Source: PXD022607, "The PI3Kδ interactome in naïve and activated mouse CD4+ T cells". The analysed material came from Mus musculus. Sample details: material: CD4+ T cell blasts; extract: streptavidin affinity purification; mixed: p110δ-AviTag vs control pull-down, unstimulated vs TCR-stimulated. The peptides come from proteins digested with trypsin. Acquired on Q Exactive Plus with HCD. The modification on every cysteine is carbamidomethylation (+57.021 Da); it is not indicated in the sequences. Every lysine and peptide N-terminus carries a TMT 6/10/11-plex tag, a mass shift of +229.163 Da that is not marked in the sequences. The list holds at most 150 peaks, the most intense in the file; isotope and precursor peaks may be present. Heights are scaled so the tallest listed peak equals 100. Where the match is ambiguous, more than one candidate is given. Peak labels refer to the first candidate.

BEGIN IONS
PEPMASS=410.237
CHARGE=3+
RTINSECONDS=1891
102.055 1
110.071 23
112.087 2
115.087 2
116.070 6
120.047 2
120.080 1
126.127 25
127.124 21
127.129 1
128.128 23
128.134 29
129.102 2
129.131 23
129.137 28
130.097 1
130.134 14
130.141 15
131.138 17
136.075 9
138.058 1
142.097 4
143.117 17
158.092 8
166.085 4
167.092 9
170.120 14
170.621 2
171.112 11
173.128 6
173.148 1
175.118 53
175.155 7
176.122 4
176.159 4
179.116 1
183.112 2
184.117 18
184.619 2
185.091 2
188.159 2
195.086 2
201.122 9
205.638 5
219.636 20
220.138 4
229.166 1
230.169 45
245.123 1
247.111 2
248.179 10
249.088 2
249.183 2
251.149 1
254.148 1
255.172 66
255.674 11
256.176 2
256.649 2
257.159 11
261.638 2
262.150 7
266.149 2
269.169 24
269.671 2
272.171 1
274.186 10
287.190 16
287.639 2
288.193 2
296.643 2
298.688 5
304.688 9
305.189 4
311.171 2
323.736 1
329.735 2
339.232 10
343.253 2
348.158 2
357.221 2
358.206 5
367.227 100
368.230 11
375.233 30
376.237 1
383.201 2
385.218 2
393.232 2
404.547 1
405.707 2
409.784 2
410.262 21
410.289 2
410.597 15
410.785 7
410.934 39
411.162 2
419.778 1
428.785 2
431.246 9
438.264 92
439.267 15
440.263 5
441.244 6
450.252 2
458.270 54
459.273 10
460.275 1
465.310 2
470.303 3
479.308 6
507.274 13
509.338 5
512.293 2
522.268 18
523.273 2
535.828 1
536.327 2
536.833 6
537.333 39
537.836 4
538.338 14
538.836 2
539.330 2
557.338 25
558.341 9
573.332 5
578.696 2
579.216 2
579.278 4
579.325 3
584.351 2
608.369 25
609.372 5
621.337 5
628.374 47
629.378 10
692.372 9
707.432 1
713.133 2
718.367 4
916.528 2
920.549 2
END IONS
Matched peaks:
175.12: y1 +R
274.19: y2 +V
375.23: y3 +T
522.27: y4 +M[+15.9949]
261.64: y4++
621.34: y5 +V
311.17: y5++
692.37: y6 +A
367.23: b1 +H
184.12: b1++
438.26: b2 +A
219.64: b2++
537.33: b3 +V
269.17: b3++
608.37: b4 +A
304.69: b4++
707.43: b5 +V
158.09: y1-NH3
256.18: y2-H2O
257.16: y2-NH3
357.22: y3-H2O
358.21: y3-NH3
179.12: y3-H2O++
458.27: y4-CH4SO
557.34: y5-CH4SO
628.37: y6-CH4SO
339.23: a1
509.34: a3
143.12: AV-CO internal
171.11: AV internal
173.13: TV-CO internal
183.11: TV-H2O internal
201.12: TV internal
247.11: VM[+15.9949] internal
249.09: M[+15.9949]T internal
348.16: VM[+15.9949]T internal
110.07: H immonium
112.09: R-NH3 immonium
230.17: cleaved tag
126.13: reporter
127.12: reporter
127.13: reporter
128.13: reporter
128.13: reporter
129.13: reporter
129.14: reporter
130.13: reporter
130.14: reporter
131.14: reporter
176.12: y1 isotope
184.62: b1++ isotope
220.14: b2++ isotope
269.67: b3++ isotope
305.19: b4++ isotope
368.23: b1 isotope
376.24: y3 isotope
439.27: b2 isotope
459.27: y4-CH4SO isotope
460.28: y4-CH4SO 2nd isotope
523.27: y4 isotope
538.34: b3 isotope
558.34: y5-CH4SO isotope
609.37: b4 isotope
629.38: y6-CH4SO isotope
Hits: {"HAVAVM[+15.9949]TVR": "99%"}
PTMs: oxidation on M6 | Formula: C50[13C]4H94N15[15N]O14S | Explained intensity: 72% | Bonds covered: 8 of 8 | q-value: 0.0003 | Species: Mus musculus | Residues whose order the peaks leave open: none